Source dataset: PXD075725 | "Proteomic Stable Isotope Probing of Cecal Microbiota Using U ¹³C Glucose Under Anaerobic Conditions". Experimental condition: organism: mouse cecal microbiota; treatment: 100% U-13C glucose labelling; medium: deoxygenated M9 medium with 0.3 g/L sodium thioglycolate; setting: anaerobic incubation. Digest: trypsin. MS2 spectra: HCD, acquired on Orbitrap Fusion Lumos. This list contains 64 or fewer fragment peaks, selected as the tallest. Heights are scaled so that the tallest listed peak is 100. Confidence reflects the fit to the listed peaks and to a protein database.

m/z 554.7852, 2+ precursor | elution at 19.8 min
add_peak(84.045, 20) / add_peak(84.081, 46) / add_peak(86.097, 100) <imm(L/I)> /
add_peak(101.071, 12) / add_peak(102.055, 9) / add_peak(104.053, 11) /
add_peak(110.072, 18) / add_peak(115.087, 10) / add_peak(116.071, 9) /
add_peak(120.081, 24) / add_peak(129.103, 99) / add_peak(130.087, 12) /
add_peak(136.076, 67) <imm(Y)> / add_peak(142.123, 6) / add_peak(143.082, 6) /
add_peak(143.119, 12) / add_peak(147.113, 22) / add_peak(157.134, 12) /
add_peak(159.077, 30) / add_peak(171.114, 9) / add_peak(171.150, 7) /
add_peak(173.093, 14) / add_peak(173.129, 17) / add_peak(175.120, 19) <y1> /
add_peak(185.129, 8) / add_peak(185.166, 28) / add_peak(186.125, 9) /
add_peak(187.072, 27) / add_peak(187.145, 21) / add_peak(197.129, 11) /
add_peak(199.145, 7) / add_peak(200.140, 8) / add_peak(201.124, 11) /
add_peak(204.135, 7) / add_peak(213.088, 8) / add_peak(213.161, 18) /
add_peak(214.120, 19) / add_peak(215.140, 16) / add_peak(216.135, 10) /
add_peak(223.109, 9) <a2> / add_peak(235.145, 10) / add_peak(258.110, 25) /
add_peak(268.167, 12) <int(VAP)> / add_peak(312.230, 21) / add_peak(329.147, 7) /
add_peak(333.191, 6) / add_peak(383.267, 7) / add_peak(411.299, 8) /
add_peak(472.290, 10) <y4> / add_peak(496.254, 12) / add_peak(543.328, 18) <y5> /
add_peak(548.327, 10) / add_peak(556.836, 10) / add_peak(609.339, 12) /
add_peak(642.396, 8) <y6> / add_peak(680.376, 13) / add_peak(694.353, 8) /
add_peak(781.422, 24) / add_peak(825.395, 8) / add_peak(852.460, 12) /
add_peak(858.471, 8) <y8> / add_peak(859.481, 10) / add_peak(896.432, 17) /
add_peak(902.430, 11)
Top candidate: YSDTVAPLSR
Chance of being right: 99%
Alternative assignments: none in contention
Precursor error: -0.2 ppm
Backbone bonds with an ion: 5 of 9